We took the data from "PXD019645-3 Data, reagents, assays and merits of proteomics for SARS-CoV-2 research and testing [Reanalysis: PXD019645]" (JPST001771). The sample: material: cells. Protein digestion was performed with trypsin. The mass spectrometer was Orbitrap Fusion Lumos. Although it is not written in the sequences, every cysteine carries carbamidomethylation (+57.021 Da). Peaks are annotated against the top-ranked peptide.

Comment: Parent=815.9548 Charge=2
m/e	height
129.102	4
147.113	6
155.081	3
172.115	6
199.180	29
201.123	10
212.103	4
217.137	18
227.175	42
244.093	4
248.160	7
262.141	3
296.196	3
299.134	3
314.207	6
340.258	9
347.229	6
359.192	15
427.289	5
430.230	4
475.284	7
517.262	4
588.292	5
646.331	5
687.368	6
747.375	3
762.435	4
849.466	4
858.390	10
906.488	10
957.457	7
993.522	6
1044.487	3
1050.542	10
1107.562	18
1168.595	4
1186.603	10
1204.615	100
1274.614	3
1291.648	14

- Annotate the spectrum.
  y1 (147.113), y2 (248.160), y3 (347.229), y4 (475.284), y7 (762.435), y8 (849.466), y9 (906.488), y10 (993.522), y11 (1050.542), y12 (1107.562), y13 (1204.615), y14 (1291.648), y14^2+ (646.331), b2 (227.175), b3 (340.258), b4 (427.289), y1-18 (129.102), y11-17^2+ (517.262), y13-18 (1186.603), y14-17 (1274.614), a2 (199.180), int(PG) (155.081), int(LS) (201.123), int(PGG) (212.103), int(LLS-18) (296.196), int(SPGG) (299.134), int(LLS) (314.207)

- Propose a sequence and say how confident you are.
  LLLSPGGSGSSSLQVTK, probability 0.99

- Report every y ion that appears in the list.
  y1, y2, y3, y4, y7, y8, y9, y10, y11, y12, y13 and y14.

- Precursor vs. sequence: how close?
  +0.8 ppm, based on a calculated m/z of 815.9542.

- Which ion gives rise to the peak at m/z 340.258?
  m/z: 340.258 | Ion: b3 | Description: the first 3 residues (LLL), charge 1+

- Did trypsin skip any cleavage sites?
  Missed cleavages: none.